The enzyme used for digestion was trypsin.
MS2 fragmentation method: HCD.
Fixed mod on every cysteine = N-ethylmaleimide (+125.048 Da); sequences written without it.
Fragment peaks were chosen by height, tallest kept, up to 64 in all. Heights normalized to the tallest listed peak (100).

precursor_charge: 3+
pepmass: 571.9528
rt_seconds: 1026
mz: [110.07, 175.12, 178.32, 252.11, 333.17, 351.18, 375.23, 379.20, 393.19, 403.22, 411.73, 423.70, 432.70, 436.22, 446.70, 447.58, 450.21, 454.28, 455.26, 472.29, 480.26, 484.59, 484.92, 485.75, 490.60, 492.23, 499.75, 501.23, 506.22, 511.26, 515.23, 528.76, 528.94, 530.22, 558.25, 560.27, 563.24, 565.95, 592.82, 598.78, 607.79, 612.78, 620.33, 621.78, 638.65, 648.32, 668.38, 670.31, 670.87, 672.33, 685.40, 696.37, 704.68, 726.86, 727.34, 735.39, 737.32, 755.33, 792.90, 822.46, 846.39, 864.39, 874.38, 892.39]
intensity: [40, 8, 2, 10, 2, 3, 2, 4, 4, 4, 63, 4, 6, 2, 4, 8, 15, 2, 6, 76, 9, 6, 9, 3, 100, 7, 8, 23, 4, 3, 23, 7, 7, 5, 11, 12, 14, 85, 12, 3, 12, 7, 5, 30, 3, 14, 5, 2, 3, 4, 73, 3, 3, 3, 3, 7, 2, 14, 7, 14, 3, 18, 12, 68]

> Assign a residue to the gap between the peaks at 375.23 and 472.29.
Gap 97.06: proline (P), residue mass 97.05.

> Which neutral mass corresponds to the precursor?
Mass (neutral) 1712.837 Da, computed as (m/z − 1.00728) × 3.

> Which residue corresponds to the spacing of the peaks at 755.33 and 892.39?
The gap amounts to 137.06; the matching residue is histidine (H) at residue mass 137.06.

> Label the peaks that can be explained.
[(175.12, "y1"), (375.23, "y3"), (472.29, "y4"), (685.40, "y6"), (822.46, "y7"), (411.73, "y7^2"), (480.26, "y8^2"), (592.82, "y10^2"), (670.87, "y11^2"), (447.58, "y11^3"), (735.39, "y12^2"), (490.60, "y12^3"), (792.90, "y13^2"), (528.94, "y13^3"), (530.22, "b4"), (755.33, "b6"), (892.39, "b7"), (446.70, "b7^2"), (515.23, "b8^2"), (621.78, "b10^2"), (670.31, "b11^2"), (454.28, "y4-18"), (455.26, "y4-17"), (668.38, "y6-17"), (403.22, "y7-17^2"), (737.32, "b6-18"), (874.38, "b7-18"), (506.22, "b8-18^2"), (563.24, "b9-18^2"), (612.78, "b10-18^2"), (727.34, "a6"), (864.39, "a7"), (565.95, "precursor-18^3"), (252.11, "int HN"), (351.18, "int HNV"), (511.26, "int ERPQ"), (110.07, "Imm-H")]

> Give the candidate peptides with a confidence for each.
EDERPQHHNVPLSR (99%)